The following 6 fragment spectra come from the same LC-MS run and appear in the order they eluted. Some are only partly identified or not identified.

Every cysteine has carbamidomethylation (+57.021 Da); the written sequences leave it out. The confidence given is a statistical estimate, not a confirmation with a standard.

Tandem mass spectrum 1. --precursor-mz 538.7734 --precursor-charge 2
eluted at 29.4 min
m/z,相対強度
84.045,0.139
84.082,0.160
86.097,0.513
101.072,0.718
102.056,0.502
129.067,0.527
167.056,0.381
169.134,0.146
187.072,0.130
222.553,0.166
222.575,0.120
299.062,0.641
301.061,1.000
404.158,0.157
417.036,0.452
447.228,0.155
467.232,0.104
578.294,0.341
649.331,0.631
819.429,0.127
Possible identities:
#1 GAEGLANW(diox)VK, probability 40%
#2 something unlisted, probability 60%
Peak assignments: [(101.072, "a2"), (649.331, "y5"), (129.067, "b2"), (86.097, "imm L/I"), (102.056, "imm E"), (578.294, "y4"), (84.082, "imm K-NH3"), (404.158, "int ANW(diox)"), (447.228, "y3-NH3"), (84.045, "imm E-H2O"), (187.072, "int EG"), (819.429, "y7")]

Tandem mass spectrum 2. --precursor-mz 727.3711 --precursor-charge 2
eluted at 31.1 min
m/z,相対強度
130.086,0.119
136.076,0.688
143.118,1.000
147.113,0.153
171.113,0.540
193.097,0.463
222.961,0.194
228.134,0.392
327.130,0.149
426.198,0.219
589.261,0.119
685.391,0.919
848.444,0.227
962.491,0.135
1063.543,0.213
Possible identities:
#1 AVGYTNYPDNVIK, probability 99%
Bonds covered: 7 of 12; Peptide ends: one end was not made by the enzyme; Order not fixed by the main ion series: A1-V2, P8-I12
Peak assignments: [(143.118, "a2"), (685.391, "y6"), (136.076, "imm Y"), (171.113, "b2"), (228.134, "b3"), (848.444, "y7"), (426.198, "int PDNV"), (1063.543, "y9"), (147.113, "y1"), (327.130, "int PDN"), (962.491, "y8"), (589.261, "b6-NH3"), (130.086, "y1-NH3")]

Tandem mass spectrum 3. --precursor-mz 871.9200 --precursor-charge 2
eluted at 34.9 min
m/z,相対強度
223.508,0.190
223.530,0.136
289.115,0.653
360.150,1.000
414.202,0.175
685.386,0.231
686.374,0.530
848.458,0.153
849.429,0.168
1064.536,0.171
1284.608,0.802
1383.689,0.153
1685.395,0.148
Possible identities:
#1 SSNAVGYTNYPDN(deam)VIK, probability 60%
#2 SSNAVGYTN(deam)YPDNVIK, probability 20%
#3 something unlisted, probability 20%
The site of the modification is ambiguous.
Peak assignments for the leading candidate: [(360.150, "b4"), (1284.608, "y11"), (289.115, "b3"), (686.374, "y6"), (1064.536, "y9"), (849.429, "y7"), (1383.689, "y12")]

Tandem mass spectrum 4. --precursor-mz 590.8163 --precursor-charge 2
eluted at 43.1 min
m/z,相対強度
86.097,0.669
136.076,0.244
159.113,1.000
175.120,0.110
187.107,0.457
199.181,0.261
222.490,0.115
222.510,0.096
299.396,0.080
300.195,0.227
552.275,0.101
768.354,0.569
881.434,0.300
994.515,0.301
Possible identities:
#1 SVLLTDT(fo)TFR, probability 45%
#2 SVLLTDTT(fo)FR, probability 40%
#3 something unlisted, probability 15%
The site of the modification is ambiguous.
Peak assignments for the leading candidate: [(159.113, "a2"), (86.097, "imm L/I"), (768.354, "y6"), (187.107, "b2"), (994.515, "y8"), (881.434, "y7"), (300.195, "b3"), (175.120, "y1"), (552.275, "y4")]

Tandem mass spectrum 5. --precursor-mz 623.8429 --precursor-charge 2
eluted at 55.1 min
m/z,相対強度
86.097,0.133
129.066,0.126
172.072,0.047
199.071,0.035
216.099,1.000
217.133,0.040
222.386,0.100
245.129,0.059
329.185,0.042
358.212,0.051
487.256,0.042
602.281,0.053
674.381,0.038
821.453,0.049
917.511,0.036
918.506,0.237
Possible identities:
#1 TNIPFLEN(deam)VAK, probability 65%
#2 something unlisted, probability 35%
Peak assignments: [(216.099, "b2"), (918.506, "y8"), (86.097, "imm L/I"), (821.453, "y7"), (329.185, "b3"), (674.381, "y6")]

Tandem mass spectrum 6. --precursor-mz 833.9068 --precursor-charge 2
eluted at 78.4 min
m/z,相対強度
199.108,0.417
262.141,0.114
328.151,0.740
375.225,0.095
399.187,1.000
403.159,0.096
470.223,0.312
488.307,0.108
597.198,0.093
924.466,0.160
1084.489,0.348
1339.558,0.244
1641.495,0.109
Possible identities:
#1 (fo)-VAEAAICYTGDILDK, probability 90%
Bonds covered: 9 of 14; Order not fixed by the main ion series: V1-A2, Y8-D11, D14-K15
Peak assignments: [(399.187, "b4"), (328.151, "b3"), (199.108, "b2"), (1084.489, "y9"), (470.223, "b5"), (924.466, "y8"), (262.141, "y2"), (488.307, "y4"), (375.225, "y3")]

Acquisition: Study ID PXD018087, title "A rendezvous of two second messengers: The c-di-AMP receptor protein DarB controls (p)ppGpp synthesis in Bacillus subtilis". Sample source (organism): Bacillus subtilis subsp. subtilis str. 168. Sample conditions: strain: 168; material: affinity pull-down eluate; extract: SDS-PAGE gel band, in-gel trypsin digest. The peptides result from digestion with trypsin. MS2 fragmentation method: HCD.